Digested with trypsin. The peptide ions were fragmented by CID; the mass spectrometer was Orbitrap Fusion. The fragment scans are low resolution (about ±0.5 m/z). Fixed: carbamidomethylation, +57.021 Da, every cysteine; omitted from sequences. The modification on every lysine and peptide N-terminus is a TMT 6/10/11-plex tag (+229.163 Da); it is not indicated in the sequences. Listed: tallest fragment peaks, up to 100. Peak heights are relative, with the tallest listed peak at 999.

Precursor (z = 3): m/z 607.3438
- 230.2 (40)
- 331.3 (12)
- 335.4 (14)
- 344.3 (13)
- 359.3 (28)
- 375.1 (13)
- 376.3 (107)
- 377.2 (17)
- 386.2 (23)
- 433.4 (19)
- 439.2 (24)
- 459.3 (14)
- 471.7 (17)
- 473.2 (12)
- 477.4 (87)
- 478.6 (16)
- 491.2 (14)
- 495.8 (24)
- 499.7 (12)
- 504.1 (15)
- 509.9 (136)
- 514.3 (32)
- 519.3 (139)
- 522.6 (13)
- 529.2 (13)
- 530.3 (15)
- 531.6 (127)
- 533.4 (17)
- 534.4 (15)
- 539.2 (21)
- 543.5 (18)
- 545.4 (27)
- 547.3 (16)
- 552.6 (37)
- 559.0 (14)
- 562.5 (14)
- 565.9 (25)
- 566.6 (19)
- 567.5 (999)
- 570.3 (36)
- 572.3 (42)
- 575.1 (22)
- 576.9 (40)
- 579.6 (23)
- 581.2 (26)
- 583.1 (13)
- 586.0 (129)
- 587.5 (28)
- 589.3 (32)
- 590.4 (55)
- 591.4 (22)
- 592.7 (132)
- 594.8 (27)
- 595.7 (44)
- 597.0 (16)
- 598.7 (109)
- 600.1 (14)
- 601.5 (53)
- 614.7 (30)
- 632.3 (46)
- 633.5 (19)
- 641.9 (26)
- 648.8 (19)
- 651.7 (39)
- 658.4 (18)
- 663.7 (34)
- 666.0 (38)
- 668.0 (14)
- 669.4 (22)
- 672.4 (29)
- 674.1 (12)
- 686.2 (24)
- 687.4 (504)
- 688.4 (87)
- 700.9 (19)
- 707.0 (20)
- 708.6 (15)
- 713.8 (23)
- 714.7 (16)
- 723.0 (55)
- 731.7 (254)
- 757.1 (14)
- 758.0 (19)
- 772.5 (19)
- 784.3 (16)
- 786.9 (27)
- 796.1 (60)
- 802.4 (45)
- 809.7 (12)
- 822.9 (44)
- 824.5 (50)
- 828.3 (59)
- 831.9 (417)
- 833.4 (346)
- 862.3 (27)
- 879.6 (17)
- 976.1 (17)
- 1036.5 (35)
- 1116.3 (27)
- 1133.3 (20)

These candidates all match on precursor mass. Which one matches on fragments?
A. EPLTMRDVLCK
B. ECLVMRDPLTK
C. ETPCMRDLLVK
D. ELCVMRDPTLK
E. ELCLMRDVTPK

Answer B: ECLVMRDPLTK.

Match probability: 99%
Peak identities: 376.3 -> y1 | 477.4 -> y2 | 590.4 -> y3 | 687.4 -> y4 | 802.4 -> y5 | 545.4 -> y7^2+ | 594.8 -> y8^2+ | 651.7 -> y9^2+ | 731.7 -> y10^2+ | 519.3 -> b2 | 632.3 -> b3 | 509.9 -> b6^2+ | 567.5 -> b7^2+ | 672.4 -> b9^2+ | 586.0 -> y8-H2O^2+ | 377.2 -> y1 13C | 478.6 -> y2 13C | 591.4 -> y3 13C | 633.5 -> b3 13C | 688.4 -> y4 13C